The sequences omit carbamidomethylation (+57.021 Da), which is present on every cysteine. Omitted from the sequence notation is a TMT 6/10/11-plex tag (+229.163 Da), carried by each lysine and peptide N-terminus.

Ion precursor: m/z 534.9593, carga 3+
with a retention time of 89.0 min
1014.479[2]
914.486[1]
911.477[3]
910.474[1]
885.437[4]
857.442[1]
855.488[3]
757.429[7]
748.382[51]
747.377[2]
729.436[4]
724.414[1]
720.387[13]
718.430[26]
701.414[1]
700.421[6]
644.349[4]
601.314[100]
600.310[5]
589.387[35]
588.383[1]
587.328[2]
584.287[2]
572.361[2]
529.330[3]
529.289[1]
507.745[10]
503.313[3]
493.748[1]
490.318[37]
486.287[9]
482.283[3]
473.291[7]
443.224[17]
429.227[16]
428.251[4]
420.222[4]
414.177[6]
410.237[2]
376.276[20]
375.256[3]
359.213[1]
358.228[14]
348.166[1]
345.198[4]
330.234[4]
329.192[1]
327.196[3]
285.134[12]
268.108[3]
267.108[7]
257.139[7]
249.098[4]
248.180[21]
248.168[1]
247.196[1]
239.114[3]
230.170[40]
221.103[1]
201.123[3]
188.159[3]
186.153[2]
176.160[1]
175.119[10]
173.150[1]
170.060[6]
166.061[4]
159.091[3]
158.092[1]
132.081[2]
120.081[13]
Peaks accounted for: y1 (376.276), y2 (490.318), y3 (589.387), y4 (718.430), y5 (855.488), y5++ (428.251), b1 (358.228), b2 (486.287), b3 (601.314), b4 (748.382), b5 (885.437), b5++ (443.224), b6 (1014.479), b6++ (507.745), y2-NH3 (473.291), y3-NH3 (572.361), y4-H2O (700.421), b3-NH3 (584.287), a1 (330.234), a4 (720.387), a5 (857.442), precursor-NH3+++ (529.289), int HE-CO (239.114), int HE-H2O (249.098), int FH-CO (257.139), int HE (267.108), int FH (285.134), int FHE (414.177), Imm-F (120.081), cleaved tag (230.170)
Possible peptides:
1) QQDFHEVNK: almost certain
Modified residues: only the fixed ones | Bonds covered: 8 of 8 | Species: Homo sapiens | Measured neutral mass: 1601.856 Da

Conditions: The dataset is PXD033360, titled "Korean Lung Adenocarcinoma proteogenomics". The sample analysed here came from Homo sapiens. Sample conditions: material: lung tissue; clinical group: never-smoker lung adenocarcinoma without EGFR or ALK alteration; extract: tryptic peptides, high-pH reversed-phase fraction, global proteome; fraction: 2. Proteins were proteolysed with trypsin. Run on Q Exactive, fragmented with HCD.